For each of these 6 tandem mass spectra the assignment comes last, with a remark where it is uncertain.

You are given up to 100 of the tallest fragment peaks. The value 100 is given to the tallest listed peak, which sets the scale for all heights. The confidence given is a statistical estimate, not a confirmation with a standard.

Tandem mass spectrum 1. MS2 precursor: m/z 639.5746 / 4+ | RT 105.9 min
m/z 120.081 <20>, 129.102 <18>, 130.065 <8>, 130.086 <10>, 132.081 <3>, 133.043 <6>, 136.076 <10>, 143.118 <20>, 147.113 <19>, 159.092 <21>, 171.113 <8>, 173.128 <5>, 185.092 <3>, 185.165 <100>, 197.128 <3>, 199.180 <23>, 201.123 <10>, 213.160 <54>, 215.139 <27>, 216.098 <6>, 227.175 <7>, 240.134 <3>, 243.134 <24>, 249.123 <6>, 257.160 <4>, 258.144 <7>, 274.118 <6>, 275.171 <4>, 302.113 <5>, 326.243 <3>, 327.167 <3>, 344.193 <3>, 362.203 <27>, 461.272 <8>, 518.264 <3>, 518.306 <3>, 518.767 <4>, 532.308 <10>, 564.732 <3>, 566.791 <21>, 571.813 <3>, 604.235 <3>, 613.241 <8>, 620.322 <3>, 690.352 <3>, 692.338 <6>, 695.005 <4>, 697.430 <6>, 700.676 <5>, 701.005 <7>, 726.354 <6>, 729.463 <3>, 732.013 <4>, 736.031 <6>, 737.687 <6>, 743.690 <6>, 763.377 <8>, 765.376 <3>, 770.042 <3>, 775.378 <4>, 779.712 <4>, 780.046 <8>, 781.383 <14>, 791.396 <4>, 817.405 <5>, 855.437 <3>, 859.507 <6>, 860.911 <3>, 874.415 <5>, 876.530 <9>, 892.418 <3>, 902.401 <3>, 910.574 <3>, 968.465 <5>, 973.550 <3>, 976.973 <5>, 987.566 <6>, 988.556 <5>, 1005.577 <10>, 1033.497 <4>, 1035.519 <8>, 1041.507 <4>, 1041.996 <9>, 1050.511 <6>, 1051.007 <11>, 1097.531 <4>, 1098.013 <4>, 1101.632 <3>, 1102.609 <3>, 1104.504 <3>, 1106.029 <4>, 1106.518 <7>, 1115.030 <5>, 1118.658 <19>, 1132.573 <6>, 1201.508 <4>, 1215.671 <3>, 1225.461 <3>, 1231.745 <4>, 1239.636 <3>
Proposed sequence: VLIEFSLLRLENPDEAC[Carbamidomethyl]AVSQK and an aluminium ion in place of three protons (+23.958 Da), position not fixed by the fragments
Estimated confidence: fairly high
Other possibilities: -
Peak labels:
- 120.081: imm. F
- 129.102: y1-18
- 130.086: y1-17
- 133.043: imm. C(cam)
- 143.118: int(AV-28)
- 147.113: y1
- 171.113: int(AV)
- 173.128: int(SL-28)
- 185.165: a2
- 199.180: int(LI-28)
- 201.123: int(SL)
- 213.160: b2
- 215.139: int(IE-28)
- 216.098: int(SQ)
- 227.175: int(LI)
- 243.134: int(IE)
- 257.160: y2-18
- 258.144: y2-17
- 275.171: y2
- 326.243: b3
- 344.193: y3-18
- 362.203: y3
- 461.272: y4
- 532.308: y5
- 564.732: y10^2
- 613.241: y11-17^2
- 692.338: y6
- 701.005: y18^3
- 763.377: y7
- 874.415: y8-18
- 892.418: y8
- 968.465: y17-18^2
- 1041.996: y18-18^2
- 1051.007: y18^2
- 1106.518: y19-18^2

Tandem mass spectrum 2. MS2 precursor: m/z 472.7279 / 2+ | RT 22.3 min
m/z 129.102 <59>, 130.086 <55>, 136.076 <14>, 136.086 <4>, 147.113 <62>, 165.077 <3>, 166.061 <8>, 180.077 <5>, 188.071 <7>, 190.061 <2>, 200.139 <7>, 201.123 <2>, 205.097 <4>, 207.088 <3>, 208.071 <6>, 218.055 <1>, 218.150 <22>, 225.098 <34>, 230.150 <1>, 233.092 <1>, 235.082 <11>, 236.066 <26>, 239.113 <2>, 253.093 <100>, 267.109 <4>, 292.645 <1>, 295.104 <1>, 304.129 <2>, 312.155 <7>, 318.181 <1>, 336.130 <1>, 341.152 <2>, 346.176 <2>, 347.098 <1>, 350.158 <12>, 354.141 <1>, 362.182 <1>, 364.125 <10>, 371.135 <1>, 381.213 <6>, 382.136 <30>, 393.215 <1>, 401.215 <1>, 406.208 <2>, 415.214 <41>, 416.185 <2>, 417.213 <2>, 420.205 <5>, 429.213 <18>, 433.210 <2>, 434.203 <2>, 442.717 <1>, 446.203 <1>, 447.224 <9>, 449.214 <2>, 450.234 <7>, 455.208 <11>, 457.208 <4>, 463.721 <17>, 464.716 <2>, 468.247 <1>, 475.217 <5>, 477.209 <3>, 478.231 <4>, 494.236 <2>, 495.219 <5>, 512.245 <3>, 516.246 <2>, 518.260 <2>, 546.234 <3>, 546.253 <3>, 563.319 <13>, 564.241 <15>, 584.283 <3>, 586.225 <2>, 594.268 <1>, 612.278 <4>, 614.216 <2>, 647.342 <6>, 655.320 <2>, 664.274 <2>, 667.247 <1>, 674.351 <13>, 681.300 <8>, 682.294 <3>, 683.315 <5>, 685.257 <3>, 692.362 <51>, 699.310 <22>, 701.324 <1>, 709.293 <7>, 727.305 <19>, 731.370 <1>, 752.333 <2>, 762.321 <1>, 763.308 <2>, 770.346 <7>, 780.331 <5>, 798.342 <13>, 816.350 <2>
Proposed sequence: DHEIS[Dehydrated]YAK
Estimated confidence: fairly high
Other possibilities: -
Molecular formula: C42H61N11O14
Intensity explained: 76%
Cleavages seen: 7 of 7
Residues whose order the peaks leave open: none
Peak labels:
- 129.102: y1-18
- 130.086: y1-17
- 136.076: imm. Y
- 147.113: y1
- 200.139: y2-18
- 201.123: y2-17
- 205.097: int(S[Dehydrated]Y-28)
- 218.150: y2
- 225.098: a2
- 233.092: int(S[Dehydrated]Y)
- 235.082: b2-18
- 239.113: int(HE-28)
- 253.093: b2
- 267.109: int(HE)
- 304.129: int(S[Dehydrated]YA)
- 312.155: int(EIS[Dehydrated])
- 346.176: int(IS[Dehydrated]Y)
- 354.141: a3
- 364.125: b3-18
- 381.213: y3
- 382.136: b3
- 406.208: y7-18^2
- 415.214: y7^2
- 417.213: int(IS[Dehydrated]YA)
- 433.210: y4-17
- 449.214: int(HEIS[Dehydrated])
- 450.234: y4
- 463.721: parent-18^2
- 475.217: int(EIS[Dehydrated]Y)
- 477.209: b4-18
- 495.219: b4
- 546.234: b5-18
- 563.319: y5
- 564.241: b5
- 674.351: y6-18
- 692.362: y6
- 699.310: a6
- 709.293: b6-18
- 727.305: b6
- 770.346: a7
- 780.331: b7-18
- 798.342: b7

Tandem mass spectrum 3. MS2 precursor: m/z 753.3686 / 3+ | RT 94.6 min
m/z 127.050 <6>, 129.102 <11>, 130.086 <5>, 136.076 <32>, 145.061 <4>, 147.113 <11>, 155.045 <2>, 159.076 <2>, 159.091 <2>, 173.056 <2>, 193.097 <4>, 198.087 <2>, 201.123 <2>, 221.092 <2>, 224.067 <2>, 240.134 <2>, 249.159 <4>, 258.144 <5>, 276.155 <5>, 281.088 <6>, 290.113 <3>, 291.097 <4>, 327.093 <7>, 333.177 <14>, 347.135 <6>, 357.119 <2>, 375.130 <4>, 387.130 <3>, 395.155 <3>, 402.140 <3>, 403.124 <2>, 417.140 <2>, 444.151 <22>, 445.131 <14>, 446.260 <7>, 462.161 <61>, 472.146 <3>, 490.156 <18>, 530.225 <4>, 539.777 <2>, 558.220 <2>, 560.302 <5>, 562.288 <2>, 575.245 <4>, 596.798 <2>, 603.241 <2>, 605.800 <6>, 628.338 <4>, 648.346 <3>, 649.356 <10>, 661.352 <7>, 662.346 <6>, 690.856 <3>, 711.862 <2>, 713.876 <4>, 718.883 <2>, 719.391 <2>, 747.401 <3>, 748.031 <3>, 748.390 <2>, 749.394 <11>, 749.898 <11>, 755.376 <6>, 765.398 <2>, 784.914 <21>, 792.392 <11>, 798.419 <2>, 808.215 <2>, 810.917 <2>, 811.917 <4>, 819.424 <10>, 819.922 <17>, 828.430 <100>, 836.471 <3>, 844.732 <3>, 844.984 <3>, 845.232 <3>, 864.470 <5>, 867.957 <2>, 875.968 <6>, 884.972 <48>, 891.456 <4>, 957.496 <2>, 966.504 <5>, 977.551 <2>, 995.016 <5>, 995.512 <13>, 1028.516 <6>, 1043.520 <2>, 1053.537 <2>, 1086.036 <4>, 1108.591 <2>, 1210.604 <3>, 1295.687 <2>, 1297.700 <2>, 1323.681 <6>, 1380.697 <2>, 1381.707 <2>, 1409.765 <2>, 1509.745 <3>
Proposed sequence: DGN[Ammonia-loss]GYISAAELRHVMTNLGEK
Estimated confidence: fairly high
Other possibilities: -
Molecular formula: C96H152N28O33S
Intensity explained: 70%
Cleavages seen: 18 of 20
Residues whose order the peaks leave open: D1-G2, L11-R12
Peak labels:
- 129.102: y1-18
- 130.086: y1-17
- 136.076: imm. Y
- 145.061: a2
- 147.113: y1
- 155.045: b2-18
- 159.076: int(SA)
- 173.056: b2
- 193.097: int(GY-28)
- 201.123: int(IS)
- 221.092: int(GY)
- 258.144: y2-18
- 276.155: y2
- 327.093: b4
- 333.177: y3
- 375.130: int(GN[Ammonia-loss]GY)
- 446.260: y4
- 462.161: a5
- 472.146: b5-18
- 490.156: b5
- 560.302: y5
- 575.245: a6
- 603.241: b6
- 649.356: y11^2
- 661.352: y6
- 713.876: y12^2
- 749.394: y13^2
- 749.898: y13^2+i
- 784.914: y14^2
- 792.392: y7
- 819.424: y15-18^2
- 819.922: y15-17^2
- 828.430: y15^2
- 875.968: y16-18^2
- 884.972: y16^2
- 891.456: y8
- 957.496: y17-18^2
- 966.504: y17^2
- 995.016: y18^2
- 1028.516: y9
- 1043.520: y19^2
- 1297.700: y11

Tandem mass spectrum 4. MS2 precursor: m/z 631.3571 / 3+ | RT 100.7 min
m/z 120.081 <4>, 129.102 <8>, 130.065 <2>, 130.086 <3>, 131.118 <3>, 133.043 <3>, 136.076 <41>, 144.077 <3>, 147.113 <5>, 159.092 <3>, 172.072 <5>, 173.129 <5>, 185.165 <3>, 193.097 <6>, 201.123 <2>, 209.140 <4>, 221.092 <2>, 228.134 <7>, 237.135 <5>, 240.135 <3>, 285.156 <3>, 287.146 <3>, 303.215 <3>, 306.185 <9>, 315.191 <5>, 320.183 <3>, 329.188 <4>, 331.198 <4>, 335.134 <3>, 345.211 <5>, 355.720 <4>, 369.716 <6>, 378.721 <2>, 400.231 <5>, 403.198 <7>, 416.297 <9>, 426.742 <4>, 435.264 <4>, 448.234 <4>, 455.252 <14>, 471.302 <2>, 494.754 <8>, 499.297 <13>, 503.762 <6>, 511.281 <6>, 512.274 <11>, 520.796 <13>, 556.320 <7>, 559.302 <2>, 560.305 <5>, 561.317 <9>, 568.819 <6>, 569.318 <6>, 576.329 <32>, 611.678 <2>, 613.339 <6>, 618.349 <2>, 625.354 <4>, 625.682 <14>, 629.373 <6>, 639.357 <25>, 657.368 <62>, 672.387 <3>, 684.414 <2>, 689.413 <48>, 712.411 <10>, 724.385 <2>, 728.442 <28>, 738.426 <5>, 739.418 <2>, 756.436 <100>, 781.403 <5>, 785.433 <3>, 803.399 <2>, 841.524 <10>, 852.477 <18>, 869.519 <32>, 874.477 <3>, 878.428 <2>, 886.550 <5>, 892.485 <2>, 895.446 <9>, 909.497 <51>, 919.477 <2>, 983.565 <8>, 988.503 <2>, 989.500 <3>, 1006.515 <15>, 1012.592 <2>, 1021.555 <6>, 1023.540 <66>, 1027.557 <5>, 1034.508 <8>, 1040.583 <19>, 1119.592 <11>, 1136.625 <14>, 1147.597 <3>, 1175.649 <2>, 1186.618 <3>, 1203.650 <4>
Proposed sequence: [Carbamyl]-SRLVGTVLNGYLC[Carbamidomethyl]LRK
Estimated confidence: medium
Other possibilities: -
Peak labels:
- 129.102: y1-18
- 130.086: y1-17
- 133.043: imm. C(cam)
- 136.076: imm. Y
- 144.077: b2^2
- 147.113: y1
- 172.072: int(NG)
- 173.129: int(TV-28)
- 193.097: int(GY-28)
- 201.123: int(TV)
- 221.092: int(GY)
- 228.134: int(LN)
- 285.156: int(LNG)
- 287.146: b2
- 303.215: y2
- 320.183: b6-18^2
- 329.188: b6^2
- 335.134: int(NGY)
- 345.211: y5^2
- 369.716: b7-18^2
- 378.721: b7^2
- 400.231: b3
- 416.297: y3
- 426.742: y6^2
- 435.264: b8^2
- 455.252: y7^2
- 471.302: a4
- 499.297: b4
- 503.762: y8-17^2
- 512.274: y8^2
- 520.796: b10^2
- 556.320: b5
- 559.302: y4-17
- 560.305: y9-17^2
- 568.819: y9^2
- 569.318: y9^2+i
- 576.329: y4
- 618.349: y10^2
- 625.354: parent-18^3
- 625.682: parent-17^3
- 629.373: a6
- 639.357: b6-18
- 657.368: b6
- 672.387: y5-17
- 689.413: y5
- 728.442: a7
- 738.426: b7-18
- 756.436: b7
- 841.524: a8
- 852.477: y6
- 869.519: b8
- 909.497: y7
- 983.565: b9
- 1006.515: y8-17
- 1012.592: a10
- 1023.540: y8
- 1040.583: b10
- 1119.592: y9-17
- 1136.625: y9
- 1175.649: a11
- 1186.618: b11-17
- 1203.650: b11

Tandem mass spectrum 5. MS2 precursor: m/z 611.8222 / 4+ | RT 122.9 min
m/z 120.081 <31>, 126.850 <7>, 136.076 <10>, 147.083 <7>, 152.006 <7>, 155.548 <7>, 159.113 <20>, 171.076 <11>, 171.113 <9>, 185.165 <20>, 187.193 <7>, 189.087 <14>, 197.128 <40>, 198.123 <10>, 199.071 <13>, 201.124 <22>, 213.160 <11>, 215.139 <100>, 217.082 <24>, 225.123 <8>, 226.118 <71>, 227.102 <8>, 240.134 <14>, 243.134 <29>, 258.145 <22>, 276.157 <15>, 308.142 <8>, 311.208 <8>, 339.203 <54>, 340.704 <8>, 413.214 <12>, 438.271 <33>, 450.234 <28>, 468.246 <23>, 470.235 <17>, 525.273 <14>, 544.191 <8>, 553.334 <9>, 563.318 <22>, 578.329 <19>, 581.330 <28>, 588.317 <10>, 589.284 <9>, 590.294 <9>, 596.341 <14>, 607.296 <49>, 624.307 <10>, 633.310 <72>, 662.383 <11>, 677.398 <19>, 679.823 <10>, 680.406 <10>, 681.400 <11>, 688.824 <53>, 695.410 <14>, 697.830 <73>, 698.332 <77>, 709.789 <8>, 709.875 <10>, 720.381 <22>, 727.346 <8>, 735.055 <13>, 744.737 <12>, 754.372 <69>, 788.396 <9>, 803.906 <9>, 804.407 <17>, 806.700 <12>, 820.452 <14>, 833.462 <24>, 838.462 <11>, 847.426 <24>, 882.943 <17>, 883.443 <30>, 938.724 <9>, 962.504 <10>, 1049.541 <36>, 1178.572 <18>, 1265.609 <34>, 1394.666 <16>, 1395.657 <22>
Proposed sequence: ELPQLVASVIESESEILH[Carbamidomethyl]HEK
Estimated confidence: very low
Other possibilities: ELPQLVASVIESESEILHH[Carbamidomethyl]EK, very low
Peak labels for the first candidate:
- 171.113: int(VA)
- 185.165: int(LV-28)
- 189.087: int(ES-28)
- 198.123: int(PQ-28)
- 199.071: int(ES-18)
- 213.160: int(LV)
- 215.139: a2
- 217.082: int(ES)
- 225.123: b2-18
- 226.118: int(PQ)
- 243.134: b2
- 258.145: y2-18
- 276.157: y2
- 339.203: int(LPQ)
- 413.214: y3
- 438.271: int(PQLV)
- 450.234: b4-18
- 468.246: b4
- 525.273: y8^2
- 553.334: a5
- 563.318: b5-18
- 581.330: b5
- 589.284: y4-18
- 596.341: int(PQLVAS)
- 607.296: y4
- 624.307: y10-18^2
- 633.310: y10^2
- 662.383: b6-18
- 680.406: b6
- 688.824: y11-18^2
- 697.830: y11^2
- 698.332: y11^2+i
- 720.381: y5
- 754.372: y12^2
- 803.906: y13^2
- 804.407: y13^2+i
- 820.452: b8-18
- 833.462: y6
- 838.462: b8
- 847.426: y14^2
- 882.943: y15^2
- 883.443: y15^2+i
- 962.504: y7
- 1049.541: y8
- 1178.572: y9
- 1265.609: y10
- 1394.666: y11

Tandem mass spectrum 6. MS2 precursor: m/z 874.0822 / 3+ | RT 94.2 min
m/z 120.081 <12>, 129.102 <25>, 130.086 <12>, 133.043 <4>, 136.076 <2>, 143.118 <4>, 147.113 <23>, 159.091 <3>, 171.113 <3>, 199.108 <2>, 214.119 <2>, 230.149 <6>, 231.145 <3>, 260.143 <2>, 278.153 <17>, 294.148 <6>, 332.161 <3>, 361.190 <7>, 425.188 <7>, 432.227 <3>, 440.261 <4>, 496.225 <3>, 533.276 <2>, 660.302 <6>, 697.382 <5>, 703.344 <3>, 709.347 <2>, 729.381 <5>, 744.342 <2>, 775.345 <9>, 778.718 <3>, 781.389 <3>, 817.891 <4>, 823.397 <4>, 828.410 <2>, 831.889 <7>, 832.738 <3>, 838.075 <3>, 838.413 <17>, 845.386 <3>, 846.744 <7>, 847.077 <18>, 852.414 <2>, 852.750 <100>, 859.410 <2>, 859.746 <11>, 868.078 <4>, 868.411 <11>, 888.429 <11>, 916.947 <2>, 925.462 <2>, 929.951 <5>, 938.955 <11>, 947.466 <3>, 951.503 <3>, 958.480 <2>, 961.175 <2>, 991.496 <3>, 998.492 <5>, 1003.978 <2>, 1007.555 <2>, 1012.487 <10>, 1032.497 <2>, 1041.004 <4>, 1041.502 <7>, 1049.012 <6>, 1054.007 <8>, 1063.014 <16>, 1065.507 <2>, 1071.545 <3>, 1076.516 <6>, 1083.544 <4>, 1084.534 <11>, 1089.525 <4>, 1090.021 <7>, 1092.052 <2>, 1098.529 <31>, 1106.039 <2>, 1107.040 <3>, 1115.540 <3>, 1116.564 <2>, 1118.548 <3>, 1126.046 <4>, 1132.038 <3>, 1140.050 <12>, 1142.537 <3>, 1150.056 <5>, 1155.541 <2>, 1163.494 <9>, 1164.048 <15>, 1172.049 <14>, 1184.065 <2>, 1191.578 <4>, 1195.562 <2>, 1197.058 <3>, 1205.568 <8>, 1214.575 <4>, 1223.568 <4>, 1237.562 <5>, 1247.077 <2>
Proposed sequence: [Carbamyl]-GLC[Carbamidomethyl]TGC[Carbamidomethyl]SRLDRTEIITFTAM[Oxidation]MK
Estimated confidence: low
Other possibilities: [Carbamyl]-GLC[Carbamidomethyl]TGC[Carbamidomethyl]SRLDRTEIITFTAMM[Oxidation]K, very low
Peak labels for the first candidate:
- 120.081: imm. F
- 129.102: y1-18
- 130.086: y1-17
- 133.043: imm. C(cam)
- 147.113: y1
- 214.119: b2
- 260.143: y2-18
- 278.153: y2
- 361.190: y3-64
- 425.188: y3
- 432.227: y4-64
- 496.225: y4
- 533.276: y5-64
- 660.302: b11^2
- 697.382: y12-64^2
- 729.381: y12^2
- 744.342: y6
- 775.345: b13^2
- 781.389: y7-64
- 831.889: b14^2
- 845.386: y7
- 852.750: parent-64^3
- 868.078: parent-18^3
- 868.411: parent-17^3
- 888.429: b15^2
- 929.951: b16-18^2
- 938.955: b16^2
- 958.480: y8
- 1003.978: b17-17^2
- 1007.555: y9-64
- 1012.487: b17^2
- 1054.007: b18-18^2
- 1063.014: b18^2
- 1089.525: b19-18^2
- 1090.021: b19-17^2
- 1098.529: b19^2
- 1115.540: y19-17^2
- 1163.494: b10
- 1172.049: b20^2
- 1195.562: y20-17^2
- 1237.562: b21^2

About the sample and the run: Proteins were subjected to digestion with trypsin. The fragmentation method was HCD, and the measurements were made on Orbitrap Exploris 480.